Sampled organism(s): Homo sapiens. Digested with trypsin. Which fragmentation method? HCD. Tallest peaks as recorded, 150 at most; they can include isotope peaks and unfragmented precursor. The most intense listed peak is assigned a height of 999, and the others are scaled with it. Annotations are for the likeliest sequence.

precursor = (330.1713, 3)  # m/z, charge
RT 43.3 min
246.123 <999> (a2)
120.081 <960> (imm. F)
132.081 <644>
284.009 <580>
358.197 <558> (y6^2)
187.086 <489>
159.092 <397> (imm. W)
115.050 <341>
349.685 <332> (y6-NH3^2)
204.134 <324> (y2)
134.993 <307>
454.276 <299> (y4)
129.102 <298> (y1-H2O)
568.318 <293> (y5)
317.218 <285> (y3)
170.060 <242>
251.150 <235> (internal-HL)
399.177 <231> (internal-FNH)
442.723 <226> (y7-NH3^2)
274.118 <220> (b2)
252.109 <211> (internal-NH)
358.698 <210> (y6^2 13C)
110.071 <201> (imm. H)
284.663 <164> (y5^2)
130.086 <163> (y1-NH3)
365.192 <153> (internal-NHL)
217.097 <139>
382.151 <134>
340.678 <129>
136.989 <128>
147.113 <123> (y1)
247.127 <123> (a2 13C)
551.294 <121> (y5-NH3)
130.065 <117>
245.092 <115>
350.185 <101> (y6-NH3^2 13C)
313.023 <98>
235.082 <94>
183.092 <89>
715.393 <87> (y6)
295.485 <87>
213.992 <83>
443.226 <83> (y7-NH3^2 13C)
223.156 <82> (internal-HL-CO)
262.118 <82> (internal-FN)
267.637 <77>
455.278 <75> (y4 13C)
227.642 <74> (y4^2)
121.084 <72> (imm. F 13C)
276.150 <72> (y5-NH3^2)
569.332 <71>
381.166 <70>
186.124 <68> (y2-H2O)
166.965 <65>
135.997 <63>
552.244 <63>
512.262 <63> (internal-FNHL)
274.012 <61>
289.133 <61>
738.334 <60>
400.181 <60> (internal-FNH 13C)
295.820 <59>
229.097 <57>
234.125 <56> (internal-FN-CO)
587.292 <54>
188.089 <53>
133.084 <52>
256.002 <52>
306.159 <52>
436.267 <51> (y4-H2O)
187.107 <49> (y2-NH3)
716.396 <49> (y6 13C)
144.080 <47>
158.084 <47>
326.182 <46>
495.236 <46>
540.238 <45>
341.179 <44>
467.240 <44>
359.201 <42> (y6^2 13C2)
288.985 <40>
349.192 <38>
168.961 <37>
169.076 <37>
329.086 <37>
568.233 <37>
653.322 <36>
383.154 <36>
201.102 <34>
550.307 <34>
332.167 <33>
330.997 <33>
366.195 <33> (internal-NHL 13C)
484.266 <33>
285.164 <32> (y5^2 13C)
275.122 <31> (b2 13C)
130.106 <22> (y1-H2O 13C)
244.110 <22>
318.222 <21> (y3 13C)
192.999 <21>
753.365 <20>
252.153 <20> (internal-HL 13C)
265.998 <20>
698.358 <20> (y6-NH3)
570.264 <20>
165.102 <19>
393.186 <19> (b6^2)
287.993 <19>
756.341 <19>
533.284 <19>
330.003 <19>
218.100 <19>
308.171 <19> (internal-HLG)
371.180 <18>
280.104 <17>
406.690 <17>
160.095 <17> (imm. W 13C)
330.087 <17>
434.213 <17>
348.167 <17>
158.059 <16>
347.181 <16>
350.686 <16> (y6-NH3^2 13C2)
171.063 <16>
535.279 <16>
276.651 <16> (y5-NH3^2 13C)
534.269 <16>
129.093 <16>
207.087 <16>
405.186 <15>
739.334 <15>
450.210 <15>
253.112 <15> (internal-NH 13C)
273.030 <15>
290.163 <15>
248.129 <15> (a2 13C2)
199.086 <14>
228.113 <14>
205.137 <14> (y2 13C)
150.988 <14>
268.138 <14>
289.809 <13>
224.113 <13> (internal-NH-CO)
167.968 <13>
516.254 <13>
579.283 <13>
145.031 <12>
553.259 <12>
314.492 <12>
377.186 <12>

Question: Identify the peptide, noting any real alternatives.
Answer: SWFNHLGK
Conf.: very high, 99%
Also possible: nothing close

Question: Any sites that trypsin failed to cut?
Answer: None were missed.